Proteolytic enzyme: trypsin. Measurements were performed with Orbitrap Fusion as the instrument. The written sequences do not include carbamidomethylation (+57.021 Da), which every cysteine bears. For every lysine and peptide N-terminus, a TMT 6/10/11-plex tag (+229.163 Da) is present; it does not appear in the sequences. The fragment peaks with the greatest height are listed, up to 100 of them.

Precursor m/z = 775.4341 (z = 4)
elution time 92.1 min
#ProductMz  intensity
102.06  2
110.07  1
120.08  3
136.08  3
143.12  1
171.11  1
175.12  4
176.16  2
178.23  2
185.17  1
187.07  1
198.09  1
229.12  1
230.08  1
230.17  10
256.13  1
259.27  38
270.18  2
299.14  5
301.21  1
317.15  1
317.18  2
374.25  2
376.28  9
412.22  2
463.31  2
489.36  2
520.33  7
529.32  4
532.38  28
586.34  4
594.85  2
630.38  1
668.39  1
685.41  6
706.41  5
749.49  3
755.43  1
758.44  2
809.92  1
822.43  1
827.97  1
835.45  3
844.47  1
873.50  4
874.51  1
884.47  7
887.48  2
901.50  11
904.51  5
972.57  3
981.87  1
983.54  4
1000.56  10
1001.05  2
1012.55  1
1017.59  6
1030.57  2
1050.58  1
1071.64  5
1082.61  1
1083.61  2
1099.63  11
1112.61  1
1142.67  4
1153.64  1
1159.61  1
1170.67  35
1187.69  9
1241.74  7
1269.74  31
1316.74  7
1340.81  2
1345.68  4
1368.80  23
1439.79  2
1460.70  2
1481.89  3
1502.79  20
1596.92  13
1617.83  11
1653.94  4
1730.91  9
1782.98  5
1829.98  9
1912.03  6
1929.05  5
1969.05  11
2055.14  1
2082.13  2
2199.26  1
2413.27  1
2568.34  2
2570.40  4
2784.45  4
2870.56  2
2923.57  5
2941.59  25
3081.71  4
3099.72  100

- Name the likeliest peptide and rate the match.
  AIDRSEVVAVVLDGEEGIIEQDKR [99%]

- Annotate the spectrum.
  imm. E = 102.06, internal VA-CO = 143.12, internal VA = 171.11, y(1)+ = 175.12, internal GE = 187.07, internal ID = 229.12, cleaved tag = 230.17, internal VVA = 270.18, b(1)+ = 301.21, b(3)+ = 529.32, y(2)+ = 532.38, y(3)-NH3+ = 630.38, b(4)-NH3+ = 668.39, b(5)-NH3+ = 755.43, y(4)-NH3+ = 758.44, a(6)+ = 873.50, b(6)-NH3+ = 884.47, y(5)-NH3+ = 887.48, b(6)+ = 901.50, y(5)+ = 904.51, a(7)+ = 972.57, b(7)-NH3+ = 983.54, b(7)+ = 1000.56, y(6)+ = 1017.59, a(8)+ = 1071.64, b(8)-NH3+ = 1082.61, b(8)+ = 1099.63, a(9)+ = 1142.67, b(9)-NH3+ = 1153.64, b(9)+ = 1170.67, y(8)+ = 1187.69, a(10)+ = 1241.74, b(10)+ = 1269.74, y(9)+ = 1316.74, a(11)+ = 1340.81, b(11)+ = 1368.80, b(12)+ = 1481.89, y(11)+ = 1502.79, b(13)+ = 1596.92, y(12)+ = 1617.83, b(14)+ = 1653.94, y(13)+ = 1730.91, b(15)+ = 1782.98, y(14)+ = 1829.98, b(16)+ = 1912.03, y(15)+ = 1929.05, b(17)+ = 1969.05, b(18)+ = 2082.13, y(21)+ = 2570.40

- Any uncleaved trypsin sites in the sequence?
  Count: 2. Location: after R4 and K23.

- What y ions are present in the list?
  y1, y2, y5, y6, y8, y9, y11, y12, y13, y14, y15 and y21.

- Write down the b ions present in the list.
  b1, b3, b6, b7, b8, b9, b10, b11, b12, b13, b14, b15, b16, b17 and b18.